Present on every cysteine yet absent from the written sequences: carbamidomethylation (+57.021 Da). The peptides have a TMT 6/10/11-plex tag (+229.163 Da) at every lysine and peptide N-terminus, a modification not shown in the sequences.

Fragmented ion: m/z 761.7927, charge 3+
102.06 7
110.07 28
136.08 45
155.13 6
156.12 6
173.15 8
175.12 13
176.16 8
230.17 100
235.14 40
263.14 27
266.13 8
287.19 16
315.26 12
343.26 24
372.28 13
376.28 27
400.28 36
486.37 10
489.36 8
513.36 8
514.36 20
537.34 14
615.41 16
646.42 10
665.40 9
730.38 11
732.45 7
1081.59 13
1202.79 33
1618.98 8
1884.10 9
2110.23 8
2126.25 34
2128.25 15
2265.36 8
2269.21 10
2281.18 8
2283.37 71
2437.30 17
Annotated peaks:
m/z 102.06: imm(E)
m/z 110.07: imm(H)
m/z 230.17: cleaved tag
m/z 287.19: b1
m/z 372.28: a2
m/z 376.28: y1
m/z 400.28: b2
m/z 489.36: y2
m/z 537.34: b3
m/z 665.40: b4
m/z 732.45: y4
m/z 1081.59: b8
m/z 1202.79: y6
m/z 1618.98: y10
m/z 1884.10: y12
m/z 2283.37: prec
Best candidate: GIHQSTIDLKNELK
Certainty: confident
Other contenders: none in contention
Calculated mass: 2282.3567 Da
Precursor error: -0.2 ppm
Intensity explained: 52%
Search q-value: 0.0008
Protein's organism: Homo sapiens
Measured neutral mass: 2282.356 Da

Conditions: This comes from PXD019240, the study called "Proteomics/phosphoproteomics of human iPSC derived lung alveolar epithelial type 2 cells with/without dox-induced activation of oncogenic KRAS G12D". Material from Homo sapiens was analysed. Experimental condition: strain: iPSC line with NKX2-1 GFP and SFTPC tdTomato reporters; material: iPSC-derived alveolar epithelial type 2 cells; genotype: doxycycline-inducible KRAS G12D in AAVS1; extract: whole proteome; tmt mix: doxycycline vs vehicle. For digestion, trypsin was used. Instrument: Q Exactive HF-X. These are deconvoluted peaks, so an ion of higher charge, the precursor included, can appear at its 1+ m/z.